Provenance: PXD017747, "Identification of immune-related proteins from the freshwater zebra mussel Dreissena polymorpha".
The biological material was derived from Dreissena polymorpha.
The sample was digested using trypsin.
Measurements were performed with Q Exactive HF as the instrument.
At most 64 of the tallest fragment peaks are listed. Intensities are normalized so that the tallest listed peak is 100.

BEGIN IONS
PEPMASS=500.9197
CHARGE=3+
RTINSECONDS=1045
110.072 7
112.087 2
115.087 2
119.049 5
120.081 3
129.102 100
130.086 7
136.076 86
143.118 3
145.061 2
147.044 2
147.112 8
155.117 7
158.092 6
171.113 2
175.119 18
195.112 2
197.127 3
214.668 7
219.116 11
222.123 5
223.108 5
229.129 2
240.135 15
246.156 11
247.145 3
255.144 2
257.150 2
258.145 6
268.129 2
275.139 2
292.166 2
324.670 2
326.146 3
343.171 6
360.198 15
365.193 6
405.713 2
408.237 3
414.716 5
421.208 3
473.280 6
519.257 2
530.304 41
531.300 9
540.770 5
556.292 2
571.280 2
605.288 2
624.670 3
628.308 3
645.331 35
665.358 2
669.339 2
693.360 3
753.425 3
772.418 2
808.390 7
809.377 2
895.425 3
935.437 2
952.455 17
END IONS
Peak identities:
- 175.119: y1 +R
- 246.156: y2 +A
- 360.198: y3 +N
- 473.280: y4 +L
- 530.304: y5 +G
- 645.331: y6 +N(deam)
- 808.390: y7 +Y
- 895.425: y8 +S
- 952.455: y9 +G
- 540.770: y10^2 +K
- 605.288: y11^2 +E
- 669.339: y12^2 +K
- 292.166: b2 +YK
- 421.208: b3 +E
- 693.360: b6 +KGS
- 571.280: b10^2
- 628.308: b11^2 +N
- 158.092: y1-NH3
- 229.129: y2-NH3
- 343.171: y3-NH3
- 935.437: y9-NH3
- 275.139: b2-NH3
- 531.300: b4-H2O
- 665.358: a6
- 143.118: internal-GL-CO
- 145.061: internal-GS
- 171.113: internal-GL
- 240.135: internal-KE-H2O
- 258.145: internal-KE
- 112.087: Imm-R-NH3
- 136.076: Imm-Y
Likeliest peptide: YKEKGSYN(deam)GLNAR
P(correct): 99%
Modified residues: deamidation on N8
Calculated mass: 1499.7369 Da
Precursor mass error: +0.3 ppm
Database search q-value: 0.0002
Neutral mass: 1499.737 Da
Order not fixed by the main ion series: none